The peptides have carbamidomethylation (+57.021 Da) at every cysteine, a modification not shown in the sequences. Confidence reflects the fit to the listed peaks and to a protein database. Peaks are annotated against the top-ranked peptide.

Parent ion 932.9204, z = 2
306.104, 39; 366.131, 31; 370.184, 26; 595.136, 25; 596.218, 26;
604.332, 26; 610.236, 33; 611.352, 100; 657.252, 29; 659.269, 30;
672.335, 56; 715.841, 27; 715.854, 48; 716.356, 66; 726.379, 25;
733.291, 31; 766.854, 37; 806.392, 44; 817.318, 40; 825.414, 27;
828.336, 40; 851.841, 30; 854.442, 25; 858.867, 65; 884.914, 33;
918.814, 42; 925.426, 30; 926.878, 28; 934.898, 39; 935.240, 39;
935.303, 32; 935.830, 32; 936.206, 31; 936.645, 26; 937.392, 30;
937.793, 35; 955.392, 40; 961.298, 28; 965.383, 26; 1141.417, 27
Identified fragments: {"y5": 611.352, "y13^2 iso1": 716.356, "y12^2": 672.335, "y13^2": 715.854, "b8": 817.318, "y6": 726.379, "y7": 854.442}
Leading candidate: MSTDSPPTHGQDVHVTR
Conf.: strong, 90%
PTMs: none
Chemical formula: C76H121N25O28S
Error: -14.5 ppm
Explained intensity: 25%
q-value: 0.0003

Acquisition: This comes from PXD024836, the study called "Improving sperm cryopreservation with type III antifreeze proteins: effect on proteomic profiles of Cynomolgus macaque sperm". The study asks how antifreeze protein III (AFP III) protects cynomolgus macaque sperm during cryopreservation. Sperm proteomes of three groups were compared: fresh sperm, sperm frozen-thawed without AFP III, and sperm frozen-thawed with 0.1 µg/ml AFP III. Sample details: organism: Macaca fascicularis; material: sperm. The sample was digested using trypsin. Analysis was carried out on timsTOF Pro.